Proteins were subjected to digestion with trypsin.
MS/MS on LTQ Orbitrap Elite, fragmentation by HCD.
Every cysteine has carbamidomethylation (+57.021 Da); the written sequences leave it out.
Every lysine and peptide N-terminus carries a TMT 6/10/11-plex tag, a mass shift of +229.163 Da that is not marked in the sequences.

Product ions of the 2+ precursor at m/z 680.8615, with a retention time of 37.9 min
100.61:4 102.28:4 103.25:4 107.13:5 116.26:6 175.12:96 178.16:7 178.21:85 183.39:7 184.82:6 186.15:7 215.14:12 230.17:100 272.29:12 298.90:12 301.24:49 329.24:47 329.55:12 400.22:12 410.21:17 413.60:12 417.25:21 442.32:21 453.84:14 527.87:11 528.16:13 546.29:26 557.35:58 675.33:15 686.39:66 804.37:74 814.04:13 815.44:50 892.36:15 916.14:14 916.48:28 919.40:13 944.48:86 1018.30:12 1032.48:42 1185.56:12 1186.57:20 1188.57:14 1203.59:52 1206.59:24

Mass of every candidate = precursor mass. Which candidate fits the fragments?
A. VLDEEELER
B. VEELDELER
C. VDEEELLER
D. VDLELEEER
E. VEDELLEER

A, which is VLDEEELER. Matched ions (b and y): 13 for A, 7 for B, 5 for C, 7 for D and 5 for E.

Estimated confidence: almost certain
Ions assigned: y1 (175.12), tag ion (230.17), a1 (301.24), b1 (329.24), y3-17 (400.22), y3 (417.25), b2 (442.32), y4 (546.29), b3 (557.35), y5 (675.33), b4 (686.39), y6 (804.37), b5 (815.44), a6 (916.48), y7 (919.40), b6 (944.48), y8 (1032.48)